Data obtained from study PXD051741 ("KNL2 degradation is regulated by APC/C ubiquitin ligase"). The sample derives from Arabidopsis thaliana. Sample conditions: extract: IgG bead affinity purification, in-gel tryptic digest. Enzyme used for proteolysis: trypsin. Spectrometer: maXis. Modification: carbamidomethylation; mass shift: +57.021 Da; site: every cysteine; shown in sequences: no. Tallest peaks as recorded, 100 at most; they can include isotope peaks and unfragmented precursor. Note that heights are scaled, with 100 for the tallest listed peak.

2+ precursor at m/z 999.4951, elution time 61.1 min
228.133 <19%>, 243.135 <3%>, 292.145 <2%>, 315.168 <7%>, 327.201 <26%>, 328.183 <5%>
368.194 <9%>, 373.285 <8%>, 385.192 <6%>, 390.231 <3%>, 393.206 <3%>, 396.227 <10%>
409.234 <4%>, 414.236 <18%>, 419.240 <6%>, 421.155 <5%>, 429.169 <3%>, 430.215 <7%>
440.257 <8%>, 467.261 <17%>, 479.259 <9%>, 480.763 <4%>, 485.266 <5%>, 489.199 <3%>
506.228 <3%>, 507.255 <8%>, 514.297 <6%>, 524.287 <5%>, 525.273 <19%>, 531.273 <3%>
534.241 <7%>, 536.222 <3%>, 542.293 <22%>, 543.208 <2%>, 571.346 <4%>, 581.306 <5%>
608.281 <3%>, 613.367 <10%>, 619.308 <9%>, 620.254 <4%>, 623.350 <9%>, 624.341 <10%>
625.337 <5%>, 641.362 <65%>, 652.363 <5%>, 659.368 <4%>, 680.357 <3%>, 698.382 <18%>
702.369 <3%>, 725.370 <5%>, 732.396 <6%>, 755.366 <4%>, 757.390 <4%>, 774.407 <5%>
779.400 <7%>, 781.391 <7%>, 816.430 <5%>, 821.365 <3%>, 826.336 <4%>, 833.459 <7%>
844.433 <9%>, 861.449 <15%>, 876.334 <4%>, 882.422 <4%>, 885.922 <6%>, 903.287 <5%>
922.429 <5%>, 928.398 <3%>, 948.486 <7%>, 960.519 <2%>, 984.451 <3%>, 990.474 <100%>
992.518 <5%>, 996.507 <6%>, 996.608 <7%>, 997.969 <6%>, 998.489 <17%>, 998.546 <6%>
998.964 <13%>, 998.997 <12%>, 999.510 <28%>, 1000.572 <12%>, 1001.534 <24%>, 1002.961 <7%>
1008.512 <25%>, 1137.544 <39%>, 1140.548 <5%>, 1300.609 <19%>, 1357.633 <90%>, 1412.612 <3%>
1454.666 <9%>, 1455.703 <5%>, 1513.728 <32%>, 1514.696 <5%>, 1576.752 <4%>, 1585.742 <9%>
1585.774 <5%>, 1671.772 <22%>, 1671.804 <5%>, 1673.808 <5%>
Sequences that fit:
1) NIVSAGVGYFPDCMNLIK, 99%
Modified residues: only the fixed ones
Chemical formula: C89H140N22O26S2
Calculated mass: 1996.9751 Da
Mass error: +0.3 ppm
Matched intensity: 59%
Backbone bonds with an ion: 10 of 17
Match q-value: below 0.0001
Residues whose order the peaks leave open: N1-I2, P11-N15, L16-K18
Peak identities: b2 at 228.13 | int(VSAG) at 315.17 | b3 at 327.20 | y3 at 373.29 | b4-H2O at 396.23 | b4 at 414.24 | b5-H2O at 467.26 | b5 at 485.27 | a6 at 514.30 | b6-H2O at 524.29 | b6-NH3 at 525.27 | b6 at 542.29 | a7 at 613.37 | b7-H2O at 623.35 | b7-NH3 at 624.34 | b7 at 641.36 | b8 at 698.38 | b9-NH3 at 844.43 | b9 at 861.45 | y16^2 at 885.92 | y8 at 990.47 | b10 at 1008.51 | y9 at 1137.54 | y10 at 1300.61 | y11 at 1357.63 | y13 at 1513.73 | y15 at 1671.77